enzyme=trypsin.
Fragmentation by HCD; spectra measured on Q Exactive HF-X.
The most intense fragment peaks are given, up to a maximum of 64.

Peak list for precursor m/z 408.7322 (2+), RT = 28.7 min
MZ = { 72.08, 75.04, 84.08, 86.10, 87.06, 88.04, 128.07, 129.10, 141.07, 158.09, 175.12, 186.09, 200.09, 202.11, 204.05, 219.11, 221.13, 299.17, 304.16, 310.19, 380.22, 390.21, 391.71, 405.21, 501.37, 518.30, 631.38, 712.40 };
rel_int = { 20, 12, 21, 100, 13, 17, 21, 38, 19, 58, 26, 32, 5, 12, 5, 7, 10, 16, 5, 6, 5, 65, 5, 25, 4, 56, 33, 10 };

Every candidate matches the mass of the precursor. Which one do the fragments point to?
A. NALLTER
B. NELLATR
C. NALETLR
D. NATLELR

(A)
Count of matched b and y ions: 7 for A, 1 for B, 5 for C and 3 for D.

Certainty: firm, 99%
Labelled peaks: 86.10: L/I immonium, 158.09: a(2), 518.30: y(4), 631.38: y(5), 186.09: b(2), 175.12: y(1), 405.21: y(3), 299.17: b(3), 87.06: a(1), 304.16: y(2)